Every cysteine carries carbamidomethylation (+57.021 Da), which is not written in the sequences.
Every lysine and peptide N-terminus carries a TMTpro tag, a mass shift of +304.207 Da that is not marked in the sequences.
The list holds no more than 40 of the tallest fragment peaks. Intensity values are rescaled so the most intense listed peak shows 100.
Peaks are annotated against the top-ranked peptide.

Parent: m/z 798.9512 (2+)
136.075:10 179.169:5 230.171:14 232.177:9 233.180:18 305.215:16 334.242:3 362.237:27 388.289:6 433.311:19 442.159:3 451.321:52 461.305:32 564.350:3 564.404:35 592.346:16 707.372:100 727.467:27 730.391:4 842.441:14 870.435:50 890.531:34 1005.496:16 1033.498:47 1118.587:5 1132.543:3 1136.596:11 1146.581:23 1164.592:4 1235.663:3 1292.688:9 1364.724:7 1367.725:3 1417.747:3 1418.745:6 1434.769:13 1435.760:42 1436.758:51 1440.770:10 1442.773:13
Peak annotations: 451.321 y(1) | 564.404 y(2) | 727.467 y(3) | 890.531 y(4) | 1136.596 y(6) | 1235.663 y(7) | 362.237 b(1) | 461.305 b(2) | 592.346 b(3) | 707.372 b(4) | 870.435 b(5) | 1033.498 b(6) | 1146.581 b(7) | 1118.587 y(6)-H2O | 334.242 a(1) | 433.311 a(2) | 564.350 a(3) | 842.441 a(5) | 442.159 internal DYY | 136.075 imm(Y) | 305.215 intact tag
Best candidate: GVMDYYLK
Posterior probability: 99%
Modified residues: only the fixed ones; Formula: C62[13C]14H119N11[15N]4O19S; Monoisotopic mass: 1595.8878 Da; Mass error: +0.0 ppm; Bonds covered: 7 of 7; From protein: Zinc finger and BTB domain-containing protein 7A (ZBTB7A, O95365); Protein positions: 347-354; Measured neutral mass: 1595.888 Da; Order not fixed by the main ion series: none

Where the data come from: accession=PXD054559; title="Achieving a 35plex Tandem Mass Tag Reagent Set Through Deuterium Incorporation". The sample originates from Homo sapiens. Sample details: material: cells. The proteins underwent trypsin digestion. Fragmented using HCD.